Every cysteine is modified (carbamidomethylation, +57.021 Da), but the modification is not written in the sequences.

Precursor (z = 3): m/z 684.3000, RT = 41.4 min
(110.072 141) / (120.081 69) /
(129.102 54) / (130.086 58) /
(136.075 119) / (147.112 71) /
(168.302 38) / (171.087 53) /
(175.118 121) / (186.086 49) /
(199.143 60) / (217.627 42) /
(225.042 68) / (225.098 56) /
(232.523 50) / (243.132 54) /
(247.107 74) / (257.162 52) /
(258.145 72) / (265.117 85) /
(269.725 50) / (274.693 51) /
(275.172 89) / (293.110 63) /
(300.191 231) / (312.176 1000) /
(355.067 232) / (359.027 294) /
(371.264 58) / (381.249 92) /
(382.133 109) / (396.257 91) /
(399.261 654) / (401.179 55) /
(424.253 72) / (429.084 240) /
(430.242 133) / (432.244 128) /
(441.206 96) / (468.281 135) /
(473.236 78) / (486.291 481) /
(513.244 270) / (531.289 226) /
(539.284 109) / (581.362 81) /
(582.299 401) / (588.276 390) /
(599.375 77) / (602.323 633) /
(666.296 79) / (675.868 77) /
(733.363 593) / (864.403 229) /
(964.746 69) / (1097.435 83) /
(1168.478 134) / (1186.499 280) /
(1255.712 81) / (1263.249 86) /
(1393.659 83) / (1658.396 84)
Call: EYVEHQVDDAMMANAAQK picked at isotope +1
P(correct): 0.85
Next best: none
Elemental formula: C85H132N24O31S2; Theoretical neutral mass: 2048.8932 Da; Intensity explained: 29%; Species: Homo sapiens; Stretches of unproven order: E1-Y2, V3-A10, N14-A16
Peak annotations:
* 110.072 = immonium H
* 129.102 = y(1)-H2O
* 130.086 = y(1)-NH3
* 136.075 = immonium Y
* 147.112 = y(1)
* 257.162 = y(2)-H2O
* 258.145 = y(2)-NH3
* 265.117 = a(2)
* 275.172 = y(2)
* 293.110 = b(2)
* 531.289 = y(5)
* 602.323 = y(6)
* 733.363 = y(7)
* 864.403 = y(8)
* 1168.478 = b(10)-H2O
* 1186.499 = b(10)

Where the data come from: The specimen is from Homo sapiens. Fragmentation was carried out by HCD.